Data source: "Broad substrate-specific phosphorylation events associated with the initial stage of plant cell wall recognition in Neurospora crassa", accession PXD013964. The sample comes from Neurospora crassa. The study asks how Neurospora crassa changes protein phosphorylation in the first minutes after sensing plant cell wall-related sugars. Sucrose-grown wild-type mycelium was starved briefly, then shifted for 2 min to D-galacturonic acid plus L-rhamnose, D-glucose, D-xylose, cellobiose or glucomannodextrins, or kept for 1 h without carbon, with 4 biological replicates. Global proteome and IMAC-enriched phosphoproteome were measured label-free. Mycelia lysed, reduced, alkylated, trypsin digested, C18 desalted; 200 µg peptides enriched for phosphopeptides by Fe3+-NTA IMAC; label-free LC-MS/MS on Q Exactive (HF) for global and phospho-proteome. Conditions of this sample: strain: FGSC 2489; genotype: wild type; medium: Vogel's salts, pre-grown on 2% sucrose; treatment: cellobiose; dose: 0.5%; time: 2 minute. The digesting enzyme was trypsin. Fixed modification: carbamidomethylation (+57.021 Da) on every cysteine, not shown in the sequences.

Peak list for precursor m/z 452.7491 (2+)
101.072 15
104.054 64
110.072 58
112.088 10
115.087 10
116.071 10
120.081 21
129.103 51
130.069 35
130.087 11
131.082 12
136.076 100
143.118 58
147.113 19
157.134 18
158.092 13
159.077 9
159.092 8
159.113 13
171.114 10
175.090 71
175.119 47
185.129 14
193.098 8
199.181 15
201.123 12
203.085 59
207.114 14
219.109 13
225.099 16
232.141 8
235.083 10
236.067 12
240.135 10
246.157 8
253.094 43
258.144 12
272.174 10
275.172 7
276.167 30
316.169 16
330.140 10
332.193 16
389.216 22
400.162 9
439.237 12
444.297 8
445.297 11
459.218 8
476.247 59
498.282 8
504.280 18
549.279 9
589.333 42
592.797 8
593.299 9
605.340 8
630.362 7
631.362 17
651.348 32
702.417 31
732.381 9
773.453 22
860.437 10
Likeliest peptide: MALLSGGQK - very high
Modified residues: none
Formula: C38H69N11O12S
Calculated mass: 903.4848 Da
Precursor mass error: -1.3 ppm
Matched intensity: 39%
Backbone bonds with an ion: 8 of 8
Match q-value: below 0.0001
Protein: GCN20 (NCU04051, Q7RZG5)
Measured neutral mass: 903.484 Da
Order not shown by the fragments: none
Matched peaks:
101.07	imm. Q
104.05	imm. M
129.10	y1-H2O
130.09	y1-NH3
147.11	y1
175.09	a2
203.09	b2
258.14	y2-NH3
275.17	y2
316.17	b3
330.14	SGGQ internal
332.19	y3
389.22	y4
459.22	y5-NH3
476.25	y5
589.33	y6
702.42	y7
773.45	y8